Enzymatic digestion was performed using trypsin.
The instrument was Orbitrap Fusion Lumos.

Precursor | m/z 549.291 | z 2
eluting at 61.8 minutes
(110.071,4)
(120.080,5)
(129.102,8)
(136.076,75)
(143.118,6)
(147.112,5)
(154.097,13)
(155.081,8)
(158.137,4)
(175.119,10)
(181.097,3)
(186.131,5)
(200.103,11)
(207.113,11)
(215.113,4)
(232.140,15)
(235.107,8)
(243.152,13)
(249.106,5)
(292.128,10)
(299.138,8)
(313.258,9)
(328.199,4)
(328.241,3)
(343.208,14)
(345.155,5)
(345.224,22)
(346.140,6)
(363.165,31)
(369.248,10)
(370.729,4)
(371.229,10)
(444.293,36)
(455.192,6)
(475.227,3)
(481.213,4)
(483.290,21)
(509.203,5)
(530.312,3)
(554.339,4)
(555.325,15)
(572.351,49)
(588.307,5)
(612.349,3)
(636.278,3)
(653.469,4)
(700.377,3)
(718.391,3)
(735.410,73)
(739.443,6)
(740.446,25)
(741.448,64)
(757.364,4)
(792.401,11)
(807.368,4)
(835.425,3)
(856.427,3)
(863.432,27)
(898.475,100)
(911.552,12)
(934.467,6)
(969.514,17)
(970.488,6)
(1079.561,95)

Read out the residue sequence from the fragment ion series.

Precursor m/z 549.291 at 2+ works out to 1096.567 Da neutral mass.

The y series is read from the C-terminus and starts from water plus a proton (19.018):
y1 175.119: +156.101 = R
y2 232.140: +57.021 = G
y3 345.224: +113.084 = L/I
y4 444.293: +99.069 = V
y5 572.351: +128.058 = Q
y6 735.410: +163.059 = Y
y7 898.475: +163.065 = Y
y8 969.514: +71.039 = A
Subtract the last y ion from the whole peptide (MH+): 128.06 = Q

Series: b; read from: N-terminus; start: a proton (1.007):
b2 200.103: +199.096 = perhaps A + Q (order unknown)
b3 363.165: +163.062 = Y

The matching sequence is QAYYQVLGR, which has a calculated mass of 1096.567 Da. The mass differences alone cannot distinguish L from I.

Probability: 0.99
Assigned peaks: y1 at 175.119, y2 at 232.140, y3 at 345.224, y4 at 444.293, y5 at 572.351, y6 at 735.410, y7 at 898.475, y8 at 969.514, b2 at 200.103, b3 at 363.165, y2-NH3 at 215.113, y3-NH3 at 328.199, y5-NH3 at 555.325, y6-NH3 at 718.391, b3-H2O at 345.155, b3-NH3 at 346.140, b4-NH3 at 509.203, b5-H2O at 636.278, internal-YQ at 292.128, internal-YYQ at 455.192, imm(Y) at 136.076
Likely co-fragmented peptide: YAAGFLNEGR (2+, m/z 549.27): b2 at 235.107, y4 at 475.227, y5 at 588.307, y7 at 792.401, y8 at 863.432, y9 at 934.467